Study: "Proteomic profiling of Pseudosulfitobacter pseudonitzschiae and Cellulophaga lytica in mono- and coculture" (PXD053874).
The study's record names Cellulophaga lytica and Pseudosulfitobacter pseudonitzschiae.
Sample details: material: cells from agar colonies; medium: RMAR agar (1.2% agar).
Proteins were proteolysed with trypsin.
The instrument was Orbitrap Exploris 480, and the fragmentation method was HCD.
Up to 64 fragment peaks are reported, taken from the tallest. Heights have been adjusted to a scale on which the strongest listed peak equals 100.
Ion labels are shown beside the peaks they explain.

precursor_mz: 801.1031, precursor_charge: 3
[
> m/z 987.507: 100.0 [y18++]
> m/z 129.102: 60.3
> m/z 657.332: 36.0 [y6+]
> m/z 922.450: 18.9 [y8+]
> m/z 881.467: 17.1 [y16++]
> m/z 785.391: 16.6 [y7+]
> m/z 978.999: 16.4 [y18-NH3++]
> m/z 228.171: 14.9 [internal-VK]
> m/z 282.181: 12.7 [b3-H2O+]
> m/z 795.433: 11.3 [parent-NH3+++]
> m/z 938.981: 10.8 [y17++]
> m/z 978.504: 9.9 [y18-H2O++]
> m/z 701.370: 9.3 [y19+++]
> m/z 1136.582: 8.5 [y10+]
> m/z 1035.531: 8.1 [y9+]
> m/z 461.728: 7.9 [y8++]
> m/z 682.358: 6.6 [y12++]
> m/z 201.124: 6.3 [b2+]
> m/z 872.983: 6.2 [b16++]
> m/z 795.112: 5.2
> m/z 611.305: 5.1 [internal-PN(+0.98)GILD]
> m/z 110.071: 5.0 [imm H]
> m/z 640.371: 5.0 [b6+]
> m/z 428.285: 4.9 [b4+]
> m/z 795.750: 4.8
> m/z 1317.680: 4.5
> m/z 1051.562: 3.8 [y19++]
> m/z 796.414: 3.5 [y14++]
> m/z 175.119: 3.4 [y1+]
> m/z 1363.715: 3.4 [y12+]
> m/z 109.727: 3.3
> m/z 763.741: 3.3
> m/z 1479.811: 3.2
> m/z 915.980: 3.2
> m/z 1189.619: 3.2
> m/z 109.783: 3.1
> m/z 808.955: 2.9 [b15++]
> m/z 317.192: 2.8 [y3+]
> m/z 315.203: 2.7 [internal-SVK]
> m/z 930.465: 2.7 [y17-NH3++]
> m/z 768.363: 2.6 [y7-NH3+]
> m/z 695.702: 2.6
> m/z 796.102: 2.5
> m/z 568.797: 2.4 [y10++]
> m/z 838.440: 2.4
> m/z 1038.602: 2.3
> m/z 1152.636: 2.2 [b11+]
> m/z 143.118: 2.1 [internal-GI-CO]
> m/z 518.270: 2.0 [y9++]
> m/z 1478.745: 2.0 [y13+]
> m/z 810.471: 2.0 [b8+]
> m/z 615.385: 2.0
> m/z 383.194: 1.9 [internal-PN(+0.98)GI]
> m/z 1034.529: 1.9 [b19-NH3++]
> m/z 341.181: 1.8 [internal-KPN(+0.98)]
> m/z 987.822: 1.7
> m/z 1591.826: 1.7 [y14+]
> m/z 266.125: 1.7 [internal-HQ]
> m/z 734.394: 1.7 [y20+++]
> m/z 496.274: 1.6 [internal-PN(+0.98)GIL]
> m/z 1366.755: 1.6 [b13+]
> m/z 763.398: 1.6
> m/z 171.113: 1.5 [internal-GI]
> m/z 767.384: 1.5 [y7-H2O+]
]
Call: LSVKPN(+0.98)GILDNLTLHQPNEAAR
Reliability: 99%
PTMs: deamidation on N6 | Chemical formula: C104H173N31O34 | Calculated monoisotopic mass: 2400.2761 Da | Precursor error: +4.7 ppm | Bonds covered: 16 of 21 | Neutral mass: 2400.287 Da